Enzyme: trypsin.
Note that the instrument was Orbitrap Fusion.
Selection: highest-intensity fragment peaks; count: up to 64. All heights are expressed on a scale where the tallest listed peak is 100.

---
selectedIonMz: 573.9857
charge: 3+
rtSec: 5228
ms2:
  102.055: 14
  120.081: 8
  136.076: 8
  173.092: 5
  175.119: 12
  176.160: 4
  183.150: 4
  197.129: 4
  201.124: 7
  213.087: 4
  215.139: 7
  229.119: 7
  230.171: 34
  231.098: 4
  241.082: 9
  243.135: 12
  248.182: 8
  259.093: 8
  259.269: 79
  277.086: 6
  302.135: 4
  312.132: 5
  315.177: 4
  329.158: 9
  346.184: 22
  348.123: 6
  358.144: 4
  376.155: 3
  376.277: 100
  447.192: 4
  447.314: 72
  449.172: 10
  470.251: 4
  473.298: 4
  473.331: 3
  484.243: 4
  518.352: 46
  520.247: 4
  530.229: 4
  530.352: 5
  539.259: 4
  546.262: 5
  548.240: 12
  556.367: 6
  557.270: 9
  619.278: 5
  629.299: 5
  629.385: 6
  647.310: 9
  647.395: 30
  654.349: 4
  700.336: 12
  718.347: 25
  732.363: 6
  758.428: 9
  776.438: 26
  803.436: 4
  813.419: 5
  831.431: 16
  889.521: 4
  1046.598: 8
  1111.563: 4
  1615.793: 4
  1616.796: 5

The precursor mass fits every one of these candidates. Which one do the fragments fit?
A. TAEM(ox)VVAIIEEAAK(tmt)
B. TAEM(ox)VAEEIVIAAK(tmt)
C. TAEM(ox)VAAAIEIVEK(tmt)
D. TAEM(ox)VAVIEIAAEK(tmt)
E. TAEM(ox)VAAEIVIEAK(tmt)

A

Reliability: confident
Peak labels: imm E at 102.06; b(2) at 173.09; internal-IE-CO at 215.14; tag ion at 230.17; internal-EE-CO at 231.10; internal-EE-H2O at 241.08; internal-IE at 243.14; internal-EE at 259.09; internal-EM(ox) at 277.09; b(3) at 302.14; internal-M(ox)VV at 346.18; internal-AEM(ox) at 348.12; internal-EM(ox)V-H2O at 358.14; internal-EM(ox)V at 376.16; y(1) at 376.28; internal-AEM(ox)V at 447.19; y(2) at 447.31; b(4) at 449.17; b(5)-CH4SO at 484.24; y(3) at 518.35; a(5) at 520.25; b(5)-H2O at 530.23; b(5) at 548.24; b(6)-H2O at 629.30; y(4)-H2O at 629.39; b(6) at 647.31; y(4) at 647.40; b(7)-CH4SO at 654.35; b(7)-H2O at 700.34; b(7) at 718.35; y(5)-H2O at 758.43; y(5) at 776.44; a(8) at 803.44; b(8)-H2O at 813.42; b(8) at 831.43; y(6) at 889.52